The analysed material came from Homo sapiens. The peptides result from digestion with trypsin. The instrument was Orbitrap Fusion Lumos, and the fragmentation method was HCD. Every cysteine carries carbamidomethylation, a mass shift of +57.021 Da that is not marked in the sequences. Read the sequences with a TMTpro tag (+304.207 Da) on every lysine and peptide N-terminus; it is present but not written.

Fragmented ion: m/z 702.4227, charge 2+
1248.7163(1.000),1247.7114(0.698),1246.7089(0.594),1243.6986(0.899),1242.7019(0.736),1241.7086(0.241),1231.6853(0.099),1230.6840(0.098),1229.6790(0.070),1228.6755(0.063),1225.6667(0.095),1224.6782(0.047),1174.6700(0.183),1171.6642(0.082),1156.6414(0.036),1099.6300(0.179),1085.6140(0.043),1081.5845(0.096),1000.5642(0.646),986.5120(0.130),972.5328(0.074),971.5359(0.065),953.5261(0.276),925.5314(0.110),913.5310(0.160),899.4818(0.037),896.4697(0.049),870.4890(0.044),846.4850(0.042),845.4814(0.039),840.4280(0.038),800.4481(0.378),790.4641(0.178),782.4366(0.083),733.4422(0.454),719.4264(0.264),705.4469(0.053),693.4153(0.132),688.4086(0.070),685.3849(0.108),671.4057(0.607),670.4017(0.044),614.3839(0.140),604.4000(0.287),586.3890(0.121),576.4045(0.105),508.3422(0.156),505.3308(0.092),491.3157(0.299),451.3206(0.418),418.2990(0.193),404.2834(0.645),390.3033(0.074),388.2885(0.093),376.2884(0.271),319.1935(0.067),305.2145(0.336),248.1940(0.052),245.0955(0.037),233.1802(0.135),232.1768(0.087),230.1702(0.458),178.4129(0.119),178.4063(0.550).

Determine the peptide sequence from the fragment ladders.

In neutral form, the 2+ precursor at m/z 702.4227 has a mass of 1402.831 Da.

y ladder, read from the C-terminal end, beginning with water plus a proton (19.018):
y1 451.3206: +432.3028 = K(+304.21)
y2 614.3839: +163.0633 = Y
y3 671.4057: +57.0218 = G
y4 800.4481: +129.0424 = E
y5 913.5310: +113.0829 = L/I
y6 1000.5642: +87.0332 = S
Whole peptide (MH+) minus the last y ion: 403.27 = V with the terminal +304.21

b-ion ladder, read starting at the N-terminus, from a single proton (1.007):
b1 404.2834: +403.2761 = V with the terminal +304.21
b2 491.3157: +87.0323 = S
b3 604.4000: +113.0843 = L/I
b4 733.4422: +129.0422 = E
b5 790.4641: +57.0219 = G
b6 953.5261: +163.0620 = Y
The whole peptide (MH+ - H2O) lies 432.30 above the last b ion, matching K(+304.21)

It matches VSIEGYK, which is 1402.832 Da by calculation. Caveat: nothing in these steps tells L from I.

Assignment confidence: 99%
Assignments: {"y1": 451.3206, "y2": 614.3839, "y3": 671.4057, "y4": 800.4481, "y5": 913.5310, "y6": 1000.5642, "b1": 404.2834, "b2": 491.3157, "b3": 604.4000, "b4": 733.4422, "b5": 790.4641, "b6": 953.5261, "y4-H2O": 782.4366, "b3-H2O": 586.3890, "a1": 376.2884, "a3": 576.4045, "a4": 705.4469, "a6": 925.5314, "precursor-H2O++": 693.4153, "intact tag": 305.2145}